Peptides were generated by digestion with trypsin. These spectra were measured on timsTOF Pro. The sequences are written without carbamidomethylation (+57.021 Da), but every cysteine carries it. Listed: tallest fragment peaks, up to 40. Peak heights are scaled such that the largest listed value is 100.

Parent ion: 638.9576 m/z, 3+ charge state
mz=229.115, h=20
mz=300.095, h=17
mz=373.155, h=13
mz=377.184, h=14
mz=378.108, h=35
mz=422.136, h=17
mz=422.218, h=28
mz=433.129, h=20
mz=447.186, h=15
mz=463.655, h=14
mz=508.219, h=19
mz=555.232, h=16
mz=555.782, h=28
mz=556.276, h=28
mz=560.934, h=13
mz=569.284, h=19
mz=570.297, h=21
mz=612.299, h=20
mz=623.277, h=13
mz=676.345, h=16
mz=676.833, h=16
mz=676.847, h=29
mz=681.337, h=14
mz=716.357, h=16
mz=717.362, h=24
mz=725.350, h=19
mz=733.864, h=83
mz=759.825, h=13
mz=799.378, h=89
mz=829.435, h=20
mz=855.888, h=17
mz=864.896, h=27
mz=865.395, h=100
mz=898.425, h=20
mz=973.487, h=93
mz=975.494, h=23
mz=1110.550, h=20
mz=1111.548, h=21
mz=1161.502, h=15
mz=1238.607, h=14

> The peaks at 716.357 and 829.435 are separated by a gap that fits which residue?
Observed difference: 113.078. Matching residue: leucine or isoleucine (L/I). Residue mass: 113.084.

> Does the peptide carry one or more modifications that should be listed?
No, none to report.

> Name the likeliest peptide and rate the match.
- GEMMDLQHGSLFFSTSK (0.99)

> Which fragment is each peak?
229.115 int(DL)
300.095 b3-H2O
378.108 int(MMD)
422.218 y4
555.782 y10^2
569.284 y5
676.345 y12^2
716.357 y6
725.350 y13-NH3^2
733.864 y13^2
799.378 y14^2
829.435 y7
855.888 y15-H2O^2
864.896 y15^2
973.487 y9
1110.550 y10
1111.548 y10 isotope
1238.607 y11

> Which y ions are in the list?
y4, y5, y6, y7, y9, y10, y11, y12, y13, y14 and y15.

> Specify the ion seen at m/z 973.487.
The peak at m/z 973.487 comes from y9, that is, the last 9 residues (GSLFFSTSK), charge 1+.

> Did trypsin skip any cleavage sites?
Missed sites: 0.